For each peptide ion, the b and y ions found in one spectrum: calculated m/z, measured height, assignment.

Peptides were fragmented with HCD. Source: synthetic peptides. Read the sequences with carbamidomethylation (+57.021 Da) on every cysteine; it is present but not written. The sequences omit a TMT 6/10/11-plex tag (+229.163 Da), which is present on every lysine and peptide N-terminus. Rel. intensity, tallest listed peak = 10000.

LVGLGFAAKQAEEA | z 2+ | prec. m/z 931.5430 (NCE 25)
mz 1519.832 abund 1200 = y13
mz 1420.763 abund 2200 = y12
mz 1315.850 abund 700 = b9
mz 1250.658 abund 3701 = y10
mz 1193.636 abund 800 = y9
mz 1046.568 abund 1700 = y8
mz 975.531 abund 1700 = y7
mz 958.592 abund 1600 = b8
mz 904.494 abund 2100 = y6
mz 887.019 abund 10000 = b13 2+
mz 822.498 abund 7798 = b12 2+
mz 816.518 abund 2200 = b6
mz 760.420 abund 400 = y13 2+
mz 757.977 abund 4800 = b11 2+
mz 722.458 abund 3501 = b10 2+
mz 669.450 abund 1700 = b5
mz 658.429 abund 3000 = b9 2+
mz 612.428 abund 5298 = b4
mz 547.236 abund 500 = y5
mz 499.344 abund 2100 = b3
mz 442.323 abund 6802 = b2
mz 343.254 abund 6802 = b1

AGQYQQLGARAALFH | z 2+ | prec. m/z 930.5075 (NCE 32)
mz 1704.938 abund 2300 = b14
mz 1559.808 abund 1300 = y14
mz 1557.870 abund 500 = b13
mz 1502.786 abund 300 = y13
mz 1444.786 abund 400 = b12
mz 1374.728 abund 1300 = y12
mz 1302.712 abund 400 = b10
mz 1211.664 abund 1300 = y11
mz 1146.610 abund 500 = b9
mz 1083.606 abund 1200 = y10
mz 1075.573 abund 600 = b8
mz 1018.552 abund 1899 = b7
mz 955.547 abund 1600 = y9
mz 905.468 abund 3101 = b6
mz 852.973 abund 10000 = b14 2+
mz 842.463 abund 2500 = y8
mz 785.442 abund 300 = y7
mz 780.408 abund 500 = y14 2+
mz 779.439 abund 6802 = b13 2+
mz 777.409 abund 2200 = b5
mz 722.897 abund 2900 = b12 2+
mz 714.405 abund 1000 = y6
mz 687.867 abund 600 = y12 2+
mz 687.378 abund 600 = b11 2+
mz 651.859 abund 1801 = b10 2+
mz 649.351 abund 2100 = b4
mz 558.303 abund 700 = y5
mz 487.266 abund 700 = y4
mz 486.287 abund 3999 = b3
mz 416.229 abund 1100 = y3
mz 358.229 abund 1500 = b2
mz 303.145 abund 3601 = y2
mz 301.207 abund 4099 = b1
mz 156.077 abund 8701 = y1

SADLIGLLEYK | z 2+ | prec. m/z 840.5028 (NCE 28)
mz 1363.803 abund 300 = y10
mz 1304.730 abund 400 = b10
mz 1292.766 abund 300 = y9
mz 1177.739 abund 2500 = y8
mz 1141.667 abund 1300 = b9
mz 1064.655 abund 1000 = y7
mz 1012.624 abund 1000 = b8
mz 951.571 abund 3799 = y6
mz 899.540 abund 1899 = b7
mz 894.550 abund 700 = y5
mz 786.456 abund 1400 = b6
mz 781.466 abund 2700 = y4
mz 729.434 abund 5098 = b5
mz 668.382 abund 2500 = y3
mz 616.350 abund 3000 = b4
mz 539.339 abund 4500 = y2
mz 503.266 abund 10000 = b3
mz 388.239 abund 1300 = b2
mz 376.276 abund 3101 = y1
mz 317.202 abund 1400 = b1

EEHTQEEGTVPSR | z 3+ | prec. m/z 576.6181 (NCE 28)
mz 874.427 abund 5000 = y8
mz 745.384 abund 5000 = y7
mz 726.362 abund 1666 = b4
mz 625.314 abund 6665 = b3
mz 616.341 abund 10000 = y6
mz 585.267 abund 3333 = b8 2+
mz 559.320 abund 1666 = y5
mz 556.757 abund 10000 = b7 2+
mz 552.270 abund 1666 = y10 2+
mz 492.235 abund 10000 = b6 2+
mz 488.255 abund 1666 = b2
mz 458.272 abund 1666 = y4
mz 427.714 abund 8335 = b5 2+
mz 363.685 abund 5000 = b4 2+
mz 359.204 abund 8335 = y3
mz 313.161 abund 3333 = b3 2+

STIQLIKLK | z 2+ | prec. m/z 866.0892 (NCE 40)
mz 1355.903 abund 800 = b8
mz 1313.928 abund 800 = y7
mz 1242.819 abund 1801 = b7
mz 1200.844 abund 1801 = y6
mz 1072.786 abund 1600 = y5
mz 959.702 abund 2500 = y4
mz 885.561 abund 3000 = b6
mz 846.618 abund 4299 = y3
mz 772.477 abund 5200 = b5
mz 659.393 abund 8398 = b4
mz 657.468 abund 200 = y7 2+
mz 621.913 abund 1400 = b7 2+
mz 600.926 abund 400 = y6 2+
mz 536.897 abund 300 = y5 2+
mz 489.360 abund 2500 = y2
mz 480.355 abund 300 = y4 2+
mz 418.250 abund 4399 = b2
mz 376.276 abund 10000 = y1
mz 317.202 abund 2500 = b1

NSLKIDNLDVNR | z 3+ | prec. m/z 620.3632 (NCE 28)
mz 842.985 abund 1666 = b11 2+
mz 736.430 abund 10000 = b9 2+
mz 730.384 abund 3333 = y6
mz 565.353 abund 10000 = b6 2+
mz 388.230 abund 10000 = y3
mz 175.119 abund 3333 = y1

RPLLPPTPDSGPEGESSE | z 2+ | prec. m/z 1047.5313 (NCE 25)
mz 1708.791 abund 1100 = y17
mz 1586.874 abund 300 = b13
mz 1498.654 abund 200 = y15
mz 1385.570 abund 7798 = y14
mz 1360.779 abund 700 = b11
mz 1303.757 abund 500 = b10
mz 1288.518 abund 300 = y13
mz 1216.725 abund 6499 = b9
mz 1090.417 abund 2700 = y11
mz 1004.645 abund 2300 = b7
mz 974.005 abund 2600 = b17 2+
mz 930.489 abund 2900 = b16 2+
mz 886.973 abund 6099 = b15 2+
mz 878.337 abund 5400 = y9
mz 822.451 abund 700 = b14 2+
mz 806.545 abund 300 = b5
mz 793.941 abund 4199 = b13 2+
mz 791.305 abund 700 = y8
mz 734.284 abund 900 = y7
mz 729.419 abund 200 = b12 2+
mz 709.492 abund 10000 = b4
mz 680.893 abund 300 = b11 2+
mz 608.866 abund 2300 = b9 2+
mz 596.408 abund 700 = b3
mz 508.189 abund 100 = y5
mz 386.271 abund 3301 = b1
mz 322.124 abund 200 = y3
mz 148.060 abund 100 = y1

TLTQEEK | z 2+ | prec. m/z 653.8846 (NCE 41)
mz 976.551 abund 4500 = y6
mz 931.493 abund 3999 = b6
mz 863.467 abund 6499 = y5
mz 802.451 abund 6602 = b5
mz 762.419 abund 3701 = y4
mz 673.408 abund 3401 = b4
mz 634.361 abund 3601 = y3
mz 545.350 abund 4900 = b3
mz 505.318 abund 5698 = y2
mz 444.302 abund 7402 = b2
mz 376.276 abund 8398 = y1
mz 331.218 abund 10000 = b1

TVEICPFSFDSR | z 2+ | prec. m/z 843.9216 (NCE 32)
mz 1512.724 abund 500 = b11
mz 1425.692 abund 2900 = b10
mz 1356.625 abund 1300 = y11
mz 1310.665 abund 200 = b9
mz 1257.557 abund 1200 = y10
mz 1163.597 abund 500 = b8
mz 1128.514 abund 1300 = y9
mz 1076.565 abund 700 = b7
mz 1015.430 abund 1400 = y8
mz 855.400 abund 1500 = y7
mz 832.444 abund 3501 = b5
mz 672.413 abund 2200 = b4
mz 611.278 abund 300 = y5
mz 559.329 abund 3301 = b3
mz 524.246 abund 200 = y4
mz 430.286 abund 1300 = b2
mz 377.178 abund 300 = y3
mz 331.218 abund 2100 = b1
mz 262.151 abund 10000 = y2
mz 175.119 abund 1200 = y1

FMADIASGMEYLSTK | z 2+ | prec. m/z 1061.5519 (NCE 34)
mz 1428.761 abund 1899 = y11
mz 1315.677 abund 3301 = y10
mz 1282.601 abund 1100 = b10
mz 1244.639 abund 2200 = y9
mz 1157.607 abund 1600 = y8
mz 965.496 abund 1200 = b7
mz 878.464 abund 4299 = b6
mz 840.503 abund 1500 = y5
mz 807.427 abund 3899 = b5
mz 694.343 abund 10000 = b4
mz 677.440 abund 1899 = y4
mz 579.316 abund 1400 = b3
mz 564.355 abund 3201 = y3
mz 508.279 abund 2900 = b2
mz 477.323 abund 2400 = y2
mz 377.239 abund 3000 = b1
mz 376.276 abund 3799 = y1

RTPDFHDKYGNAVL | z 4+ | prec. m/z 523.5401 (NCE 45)
mz 1098.553 abund 200 = b7
mz 895.473 abund 100 = b11 2+
mz 846.467 abund 300 = b5
mz 838.451 abund 100 = b10 2+
mz 699.399 abund 1899 = b4
mz 620.997 abund 200 = b12 3+
mz 597.318 abund 5400 = b11 3+
mz 584.372 abund 100 = b3
mz 559.303 abund 1801 = b10 3+
mz 549.780 abund 3899 = b7 2+
mz 540.296 abund 700 = b9 3+
mz 492.267 abund 1600 = b6 2+
mz 485.942 abund 2300 = b8 3+
mz 423.737 abund 1400 = b5 2+
mz 386.271 abund 500 = b1
mz 366.856 abund 2700 = b7 3+
mz 350.203 abund 10000 = b4 2+
mz 328.514 abund 1000 = b6 3+
mz 244.163 abund 400 = b2 2+
mz 231.170 abund 800 = y2
mz 193.639 abund 200 = b1 2+
mz 132.102 abund 1600 = y1

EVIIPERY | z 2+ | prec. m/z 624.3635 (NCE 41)
mz 910.545 abund 1200 = b6
mz 781.502 abund 200 = b5
mz 684.449 abund 5698 = b4
mz 677.362 abund 600 = y5
mz 571.365 abund 10000 = b3
mz 564.278 abund 2200 = y4
mz 533.827 abund 400 = b7 2+
mz 339.184 abund 400 = y5 2+
mz 338.182 abund 2300 = y2
mz 182.081 abund 500 = y1